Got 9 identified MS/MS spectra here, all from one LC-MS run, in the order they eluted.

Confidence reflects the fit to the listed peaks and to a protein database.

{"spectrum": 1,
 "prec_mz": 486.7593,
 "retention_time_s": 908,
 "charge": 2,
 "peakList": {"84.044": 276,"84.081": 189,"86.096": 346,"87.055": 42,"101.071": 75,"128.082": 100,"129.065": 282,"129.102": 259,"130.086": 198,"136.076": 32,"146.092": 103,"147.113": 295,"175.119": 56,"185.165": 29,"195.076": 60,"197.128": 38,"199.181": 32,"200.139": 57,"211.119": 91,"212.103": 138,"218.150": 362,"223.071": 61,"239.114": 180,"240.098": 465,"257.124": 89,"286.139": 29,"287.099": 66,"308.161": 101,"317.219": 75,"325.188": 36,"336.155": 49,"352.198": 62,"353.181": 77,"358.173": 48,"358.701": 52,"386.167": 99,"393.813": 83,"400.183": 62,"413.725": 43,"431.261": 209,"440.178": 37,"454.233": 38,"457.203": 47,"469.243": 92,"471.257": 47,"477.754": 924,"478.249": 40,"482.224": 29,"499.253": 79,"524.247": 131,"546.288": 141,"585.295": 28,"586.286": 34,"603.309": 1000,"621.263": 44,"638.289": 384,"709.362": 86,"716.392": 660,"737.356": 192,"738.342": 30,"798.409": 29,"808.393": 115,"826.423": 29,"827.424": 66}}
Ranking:
1. QQLGDNVAK - 99%
Mods: none | Calculated monoisotopic mass: 971.5036 Da | Share of listed intensity explained: 80%
Assignments: 603.31 y6+ | 477.75 precursor-H2O++ | 716.39 y7+ | 240.10 b2-NH3+ | 638.29 b6-H2O+ | 218.15 y2+ | 86.10 imm L/I | 147.11 y1+ | 84.04 imm Q-NH3 | 129.10 y1-H2O+ | 431.26 y4+ | 130.09 y1-NH3+ | 737.36 b7-H2O+ | 84.08 imm K-NH3 | 239.11 b2-H2O+ | 546.29 y5+ | 524.25 b5-H2O+ | 808.39 b8-H2O+ | 386.17 int. GDNV | 257.12 b2+ | 353.18 b3-NH3+ | 101.07 a1+ | 317.22 y3+ | 287.10 int. GDN | 827.42 y8-NH3+ | 400.18 int. LGDN | 352.20 b3-H2O+ | 200.14 y2-H2O+ | 358.70 y7++ | 413.73 y8-H2O++ | 87.06 imm N | 478.25 precursor-NH3++ | 586.29 y6-NH3+ | 738.34 b7-NH3+ | 286.14 int. LGD | 585.30 y6-H2O+

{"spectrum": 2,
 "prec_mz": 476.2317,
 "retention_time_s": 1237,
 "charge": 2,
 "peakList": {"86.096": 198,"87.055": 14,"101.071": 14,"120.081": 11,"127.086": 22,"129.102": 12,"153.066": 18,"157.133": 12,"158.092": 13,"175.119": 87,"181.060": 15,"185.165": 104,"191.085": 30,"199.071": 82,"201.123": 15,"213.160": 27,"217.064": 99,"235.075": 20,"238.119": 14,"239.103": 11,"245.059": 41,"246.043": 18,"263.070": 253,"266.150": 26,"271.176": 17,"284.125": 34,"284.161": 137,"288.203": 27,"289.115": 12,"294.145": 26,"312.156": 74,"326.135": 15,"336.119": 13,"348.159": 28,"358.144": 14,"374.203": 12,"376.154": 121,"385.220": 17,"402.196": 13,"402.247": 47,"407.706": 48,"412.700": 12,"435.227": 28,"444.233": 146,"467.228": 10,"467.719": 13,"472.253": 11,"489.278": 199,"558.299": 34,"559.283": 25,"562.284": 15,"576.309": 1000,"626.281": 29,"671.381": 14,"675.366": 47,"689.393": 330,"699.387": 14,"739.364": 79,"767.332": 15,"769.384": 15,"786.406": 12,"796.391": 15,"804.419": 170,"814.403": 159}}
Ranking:
1. M[+15.9949]DISSNIR - 99%
Mods: oxidation on M1 | Calculated monoisotopic mass: 950.4491 Da | Share of listed intensity explained: 73%
Assignments: 576.31 y5+ | 689.39 y6+ | 263.07 b2+ | 489.28 y4+ | 86.10 imm L/I | 804.42 y7+ | 444.23 precursor-CH4SO++ | 376.15 b3+ | 175.12 y1+ | 199.07 b2-CH4SO+ | 312.16 b3-CH4SO+ | 402.25 y3+ | 245.06 b2-H2O+ | 558.30 y5-H2O+ | 348.16 a3+ | 288.20 y2+ | 559.28 y5-NH3+ | 235.08 a2+ | 385.22 y3-NH3+ | 271.18 y2-NH3+ | 201.12 int. IS | 87.06 imm N | 671.38 y6-H2O+ | 358.14 b3-H2O+ | 158.09 y1-NH3+ | 467.72 precursor-NH3++ | 402.20 int. ISSN | 786.41 y7-H2O+ | 289.12 int. SSN | 472.25 y4-NH3+ | 467.23 precursor-H2O++

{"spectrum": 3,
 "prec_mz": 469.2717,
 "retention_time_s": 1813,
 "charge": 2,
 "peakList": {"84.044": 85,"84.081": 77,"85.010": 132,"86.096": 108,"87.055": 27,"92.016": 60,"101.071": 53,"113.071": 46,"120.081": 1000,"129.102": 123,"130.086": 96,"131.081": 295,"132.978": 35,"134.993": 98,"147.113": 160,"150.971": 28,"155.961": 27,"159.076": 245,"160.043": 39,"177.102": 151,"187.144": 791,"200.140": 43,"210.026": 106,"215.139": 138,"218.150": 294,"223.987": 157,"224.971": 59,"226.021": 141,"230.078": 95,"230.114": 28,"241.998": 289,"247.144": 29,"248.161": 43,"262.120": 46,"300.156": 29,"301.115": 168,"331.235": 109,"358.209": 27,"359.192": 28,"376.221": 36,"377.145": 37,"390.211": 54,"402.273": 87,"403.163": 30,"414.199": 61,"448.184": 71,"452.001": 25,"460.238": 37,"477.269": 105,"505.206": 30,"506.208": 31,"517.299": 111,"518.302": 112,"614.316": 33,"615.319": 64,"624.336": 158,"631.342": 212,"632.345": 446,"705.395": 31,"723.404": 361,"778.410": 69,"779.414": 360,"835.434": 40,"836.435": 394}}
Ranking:
1. TIVFTQTK - 99%
Mods: none | Calculated monoisotopic mass: 936.5280 Da | Share of listed intensity explained: 41%
Assignments: 120.08 imm F | 187.14 a2+ | 723.40 y6+ | 147.11 y1+ | 624.34 y5+ | 215.14 b2+ | 129.10 y1-H2O+ | 86.10 imm L/I | 477.27 y4+ | 130.09 y1-NH3+ | 84.04 imm Q-NH3 | 84.08 imm K-NH3 | 101.07 imm Q | 248.16 y2+ | 460.24 y4-NH3+ | 376.22 y3+ | 705.40 y6-H2O+ | 359.19 y3-NH3+ | 358.21 y3-H2O+
Apparently also in the isolation window: TGFNDAIAK (2+), giving 159.08 b2+ | 218.15 y2+ | 331.24 y3+ | 402.27 y4+ | 517.30 y5+ | 631.34 y6+ | 778.41 y7+ | 835.43 y8+

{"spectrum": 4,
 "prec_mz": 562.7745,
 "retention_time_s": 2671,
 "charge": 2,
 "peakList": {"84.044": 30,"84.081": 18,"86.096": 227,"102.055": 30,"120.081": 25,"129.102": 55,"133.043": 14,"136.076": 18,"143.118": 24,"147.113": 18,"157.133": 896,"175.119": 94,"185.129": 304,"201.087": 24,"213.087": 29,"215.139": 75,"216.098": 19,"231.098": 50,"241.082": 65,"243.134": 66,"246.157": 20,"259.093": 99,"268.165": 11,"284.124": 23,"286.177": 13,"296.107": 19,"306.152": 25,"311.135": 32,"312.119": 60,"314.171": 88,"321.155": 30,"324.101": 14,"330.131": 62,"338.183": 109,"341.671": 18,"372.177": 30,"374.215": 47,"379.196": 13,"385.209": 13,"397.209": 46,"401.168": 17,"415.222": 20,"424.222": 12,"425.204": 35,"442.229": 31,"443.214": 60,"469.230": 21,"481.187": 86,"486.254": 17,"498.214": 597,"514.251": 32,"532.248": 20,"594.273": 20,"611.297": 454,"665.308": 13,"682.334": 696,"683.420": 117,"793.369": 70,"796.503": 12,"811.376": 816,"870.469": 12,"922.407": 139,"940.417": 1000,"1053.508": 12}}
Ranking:
1. ALEEAIC[+57.0215]YR - 99%
Mods: carbamidomethylation on C7 | Calculated monoisotopic mass: 1123.5332 Da | Share of listed intensity explained: 91%
Assignments: 940.42 y7+ | 157.13 a2+ | 811.38 y6+ | 682.33 y5+ | 498.21 y3+ | 611.30 y4+ | 185.13 b2+ | 86.10 imm L/I | 922.41 y7-H2O+ | 338.18 y2+ | 259.09 int. EE | 175.12 y1+ | 314.17 b3+ | 481.19 y3-NH3+ | 215.14 int. LE-CO | 793.37 y6-H2O+ | 243.13 int. LE | 241.08 int. EE-H2O | 330.13 int. EEA | 443.21 b4+ | 312.12 int. EEA-H2O | 231.10 int. EE-CO | 425.20 b4-H2O+ | 514.25 b5+ | 321.16 y2-NH3+ | 102.06 imm E | 372.18 int. LEE | 84.04 imm E-H2O | 306.15 y4++ | 201.09 int. EA | 415.22 a4+ | 594.27 y4-NH3+ | 296.11 int. C[+57.0215]Y-CO | 341.67 y5++ | 136.08 imm Y | 486.25 a5+ | 324.10 int. C[+57.0215]Y | 133.04 imm C(cam) | 286.18 a3+ | 665.31 y5-NH3+ | 1053.51 y8+

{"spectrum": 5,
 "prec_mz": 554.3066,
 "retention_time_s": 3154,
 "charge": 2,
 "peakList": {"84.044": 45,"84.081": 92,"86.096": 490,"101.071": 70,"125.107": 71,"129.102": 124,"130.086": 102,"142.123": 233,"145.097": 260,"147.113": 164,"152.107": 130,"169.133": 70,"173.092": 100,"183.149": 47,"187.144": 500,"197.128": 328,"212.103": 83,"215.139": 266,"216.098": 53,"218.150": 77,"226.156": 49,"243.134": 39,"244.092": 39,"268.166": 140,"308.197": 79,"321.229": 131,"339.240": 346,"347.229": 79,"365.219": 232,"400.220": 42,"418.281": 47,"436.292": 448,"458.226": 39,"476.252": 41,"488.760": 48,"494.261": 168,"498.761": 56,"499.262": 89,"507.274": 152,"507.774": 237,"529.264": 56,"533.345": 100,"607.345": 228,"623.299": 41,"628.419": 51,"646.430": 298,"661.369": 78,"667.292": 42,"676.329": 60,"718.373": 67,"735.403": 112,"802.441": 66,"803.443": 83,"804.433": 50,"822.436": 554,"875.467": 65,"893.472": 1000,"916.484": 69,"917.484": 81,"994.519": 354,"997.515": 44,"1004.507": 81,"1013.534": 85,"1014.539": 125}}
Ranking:
1. LTASQLEFAK - 99%
Mods: none | Calculated monoisotopic mass: 1106.5972 Da | Share of listed intensity explained: 60%
Assignments: 893.47 y8+ | 822.44 y7+ | 187.14 a2+ | 86.10 imm L/I | 994.52 y9+ | 197.13 b2-H2O+ | 215.14 b2+ | 145.10 int. TA-CO | 365.22 y3+ | 607.35 y5+ | 494.26 y4+ | 147.11 y1+ | 268.17 b3-H2O+ | 129.10 y1-H2O+ | 735.40 y6+ | 130.09 y1-NH3+ | 173.09 int. TA | 84.08 imm K-NH3 | 218.15 y2+ | 101.07 imm Q | 718.37 y6-NH3+ | 875.47 y8-H2O+ | 216.10 int. SQ | 488.76 y9-H2O++ | 84.04 imm E-H2O | 400.22 int. ASQL | 476.25 y4-H2O+ | 243.13 int. LE | 458.23 int. SQLE

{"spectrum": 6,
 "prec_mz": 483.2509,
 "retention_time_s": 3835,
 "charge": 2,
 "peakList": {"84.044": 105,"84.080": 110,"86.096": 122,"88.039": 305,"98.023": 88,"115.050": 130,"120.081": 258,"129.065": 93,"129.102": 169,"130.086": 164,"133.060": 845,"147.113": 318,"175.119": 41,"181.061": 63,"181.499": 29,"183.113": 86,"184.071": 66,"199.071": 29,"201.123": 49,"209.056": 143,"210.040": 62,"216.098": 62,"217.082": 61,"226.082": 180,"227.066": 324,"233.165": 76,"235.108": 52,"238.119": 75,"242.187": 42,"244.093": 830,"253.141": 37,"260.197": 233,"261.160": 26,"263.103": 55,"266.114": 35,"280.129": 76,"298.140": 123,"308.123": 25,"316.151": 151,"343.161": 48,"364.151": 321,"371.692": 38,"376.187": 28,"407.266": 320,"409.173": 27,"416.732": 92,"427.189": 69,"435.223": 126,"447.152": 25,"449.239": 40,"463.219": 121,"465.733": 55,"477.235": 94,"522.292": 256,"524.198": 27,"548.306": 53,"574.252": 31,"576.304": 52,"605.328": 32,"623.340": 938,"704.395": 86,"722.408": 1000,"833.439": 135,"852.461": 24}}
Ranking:
1. DQVTDFLK - 99%
Mods: none | Calculated monoisotopic mass: 964.4866 Da | Share of listed intensity explained: 76%
Assignments: 722.41 y6+ | 623.34 y5+ | 244.09 b2+ | 227.07 b2-NH3+ | 364.15 int. TDF | 407.27 y3+ | 147.11 y1+ | 88.04 a1+ | 120.08 imm F | 522.29 y4+ | 260.20 y2+ | 226.08 b2-H2O+ | 129.10 y1-H2O+ | 130.09 y1-NH3+ | 316.15 int. VTD | 833.44 y7-NH3+ | 298.14 int. VTD-H2O | 86.10 imm L/I | 463.22 int. VTDF | 84.08 imm K-NH3 | 84.04 imm Q-NH3 | 477.24 int. TDFL | 416.73 y7-H2O++ | 183.11 int. VT-H2O | 704.40 y6-H2O+ | 233.17 int. FL-CO | 216.10 a2+ | 217.08 int. TD | 263.10 int. DF | 235.11 int. DF-CO | 201.12 int. VT | 343.16 b3+ | 242.19 y2-H2O+ | 605.33 y5-H2O+ | 199.07 int. TD-H2O | 376.19 int. DFL | 261.16 int. FL

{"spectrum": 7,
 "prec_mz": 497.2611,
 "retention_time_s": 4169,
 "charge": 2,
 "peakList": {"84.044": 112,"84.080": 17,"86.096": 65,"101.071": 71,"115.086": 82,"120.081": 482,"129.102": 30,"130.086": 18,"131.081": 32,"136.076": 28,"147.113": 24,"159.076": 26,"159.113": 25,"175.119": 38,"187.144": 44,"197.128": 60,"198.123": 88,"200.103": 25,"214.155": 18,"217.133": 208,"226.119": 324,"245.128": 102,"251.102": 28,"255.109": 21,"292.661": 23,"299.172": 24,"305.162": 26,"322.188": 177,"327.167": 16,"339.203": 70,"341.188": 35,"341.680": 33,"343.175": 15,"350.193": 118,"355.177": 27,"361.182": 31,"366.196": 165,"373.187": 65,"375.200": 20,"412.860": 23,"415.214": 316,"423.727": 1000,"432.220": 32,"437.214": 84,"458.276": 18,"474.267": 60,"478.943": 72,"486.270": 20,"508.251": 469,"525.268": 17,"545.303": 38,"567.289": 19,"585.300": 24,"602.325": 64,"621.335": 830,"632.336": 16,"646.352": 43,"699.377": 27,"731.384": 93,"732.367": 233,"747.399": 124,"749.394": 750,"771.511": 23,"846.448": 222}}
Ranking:
1. FPQLADRF - 99%
Mods: none | Calculated monoisotopic mass: 992.5080 Da | Share of listed intensity explained: 82%
Assignments: 423.73 y7++ | 621.34 y5+ | 749.39 y6+ | 120.08 imm F | 508.25 y4+ | 226.12 int. PQ | 415.21 y7-NH3++ | 732.37 y6-NH3+ | 846.45 y7+ | 217.13 a2+ | 322.19 y2+ | 366.20 y6-H2O++ | 84.04 imm Q-NH3 | 245.13 b2+ | 731.38 y6-H2O+ | 198.12 int. PQ-CO | 437.21 y3+ | 101.07 imm Q | 339.20 int. PQL | 86.10 imm L/I | 373.19 b3+ | 355.18 b3-H2O+ | 305.16 y2-NH3+ | 375.20 y6++ | 486.27 b4+ | 458.28 a4+ | 525.27 int. PQLAD | 343.18 int. ADR

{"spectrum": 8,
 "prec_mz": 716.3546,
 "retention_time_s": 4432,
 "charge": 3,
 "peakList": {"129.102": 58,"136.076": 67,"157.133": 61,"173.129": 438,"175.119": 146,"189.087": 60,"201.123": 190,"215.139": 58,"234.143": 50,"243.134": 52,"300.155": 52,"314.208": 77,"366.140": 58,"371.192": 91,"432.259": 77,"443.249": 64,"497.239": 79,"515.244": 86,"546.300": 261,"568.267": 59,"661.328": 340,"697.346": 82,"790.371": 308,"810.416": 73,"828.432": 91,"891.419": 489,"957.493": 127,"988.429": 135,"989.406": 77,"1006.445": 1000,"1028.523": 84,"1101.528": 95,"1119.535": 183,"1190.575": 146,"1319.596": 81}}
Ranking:
1. SIIEQSGIEAIDTEDNGTVR - 99%
Mods: none | Calculated monoisotopic mass: 2146.0390 Da | Share of listed intensity explained: 88%
Assignments: 1006.45 y9+ | 891.42 y8+ | 173.13 a2+ | 661.33 y6+ | 790.37 y7+ | 546.30 y5+ | 201.12 b2+ | 1119.54 y10+ | 175.12 y1+ | 1190.58 y11+ | 988.43 y9-H2O+ | 957.49 b9+ | 1101.53 y10-H2O+ | 371.19 int. IEQ | 828.43 b8+ | 1028.52 b10+ | 697.35 b7-H2O+ | 1319.60 y12+ | 989.41 y9-NH3+ | 314.21 b3+ | 432.26 y4+ | 443.25 b4+ | 215.14 int. IE-CO | 243.13 int. IE | 300.16 int. GIE

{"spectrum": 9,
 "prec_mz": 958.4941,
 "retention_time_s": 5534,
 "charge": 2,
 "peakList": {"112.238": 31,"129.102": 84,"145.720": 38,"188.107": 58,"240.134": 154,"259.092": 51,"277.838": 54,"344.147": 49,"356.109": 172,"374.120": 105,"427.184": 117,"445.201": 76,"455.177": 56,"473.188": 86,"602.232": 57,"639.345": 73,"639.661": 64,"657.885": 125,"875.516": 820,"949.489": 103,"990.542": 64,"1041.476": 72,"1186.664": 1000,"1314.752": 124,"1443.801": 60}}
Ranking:
1. EEDVEKPVDPFVFLPR - 90%
Mods: none | Calculated monoisotopic mass: 1914.9727 Da | Share of listed intensity explained: 80%
Assignments: 1186.66 y10+ | 875.52 y7+ | 356.11 b3-H2O+ | 657.89 y11++ | 1314.75 y11+ | 374.12 b3+ | 949.49 precursor-H2O++ | 473.19 b4+ | 1041.48 b9+ | 990.54 y8+ | 1443.80 y12+ | 602.23 b5+ | 455.18 b4-H2O+ | 259.09 b2+ | 344.15 int. EDV

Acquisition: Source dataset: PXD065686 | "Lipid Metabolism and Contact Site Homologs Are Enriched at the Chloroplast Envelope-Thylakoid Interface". Organism(s): Lathyrus oleraceus. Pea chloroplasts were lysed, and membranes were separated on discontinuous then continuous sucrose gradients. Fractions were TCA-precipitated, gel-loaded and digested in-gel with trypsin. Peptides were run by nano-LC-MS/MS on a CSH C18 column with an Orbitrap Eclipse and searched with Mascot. The sample: material: chloroplast membrane fraction; extract: sucrose gradient membrane fraction, in-gel tryptic digest. Digested with trypsin. Which instrument? Orbitrap Eclipse.